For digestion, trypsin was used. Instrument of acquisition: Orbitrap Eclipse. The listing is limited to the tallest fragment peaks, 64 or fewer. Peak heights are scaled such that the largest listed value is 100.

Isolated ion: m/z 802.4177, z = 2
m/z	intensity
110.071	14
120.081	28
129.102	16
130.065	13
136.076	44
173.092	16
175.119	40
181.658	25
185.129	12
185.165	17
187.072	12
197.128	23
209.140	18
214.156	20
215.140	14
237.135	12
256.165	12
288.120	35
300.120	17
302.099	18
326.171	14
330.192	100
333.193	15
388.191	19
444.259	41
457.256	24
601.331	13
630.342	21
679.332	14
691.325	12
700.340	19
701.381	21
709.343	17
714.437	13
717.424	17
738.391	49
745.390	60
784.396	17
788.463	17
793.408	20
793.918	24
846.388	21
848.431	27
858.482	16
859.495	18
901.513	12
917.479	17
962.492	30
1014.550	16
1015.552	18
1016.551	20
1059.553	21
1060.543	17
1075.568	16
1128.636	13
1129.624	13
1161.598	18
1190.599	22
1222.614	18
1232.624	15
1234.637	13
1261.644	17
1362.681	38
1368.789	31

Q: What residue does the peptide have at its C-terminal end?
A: Arginine (R)

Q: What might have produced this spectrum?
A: QLTADLNFAWPTAR (high)

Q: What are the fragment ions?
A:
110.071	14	n/a
120.081	28	immonium F
129.102	16	n/a
130.065	13	n/a
136.076	44	n/a
173.092	16	n/a
175.119	40	y1
181.658	25	n/a
185.129	12	n/a
185.165	17	n/a
187.072	12	n/a
197.128	23	n/a
209.140	18	n/a
214.156	20	a2
215.140	14	n/a
237.135	12	n/a
256.165	12	n/a
288.120	35	internal TAD
300.120	17	n/a
302.099	18	n/a
326.171	14	b3-NH3
330.192	100	n/a
333.193	15	n/a
388.191	19	n/a
444.259	41	y4
457.256	24	n/a
601.331	13	n/a
630.342	21	y5
679.332	14	n/a
691.325	12	n/a
700.340	19	n/a
701.381	21	y6
709.343	17	n/a
714.437	13	n/a
717.424	17	n/a
738.391	49	y13²⁺
745.390	60	n/a
784.396	17	n/a
788.463	17	n/a
793.408	20	p-H2O²⁺
793.918	24	p-NH3²⁺
846.388	21	n/a
848.431	27	y7
858.482	16	n/a
859.495	18	n/a
901.513	12	n/a
917.479	17	n/a
962.492	30	y8
1014.550	16	n/a
1015.552	18	n/a
1016.551	20	n/a
1059.553	21	n/a
1060.543	17	n/a
1075.568	16	y9
1128.636	13	n/a
1129.624	13	n/a
1161.598	18	n/a
1190.599	22	y10
1222.614	18	n/a
1232.624	15	n/a
1234.637	13	n/a
1261.644	17	y11
1362.681	38	y12
1368.789	31	n/a

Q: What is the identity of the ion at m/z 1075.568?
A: The peak at m/z 1075.568 is y9: the last 9 residues (LNFAWPTAR), charge 1+.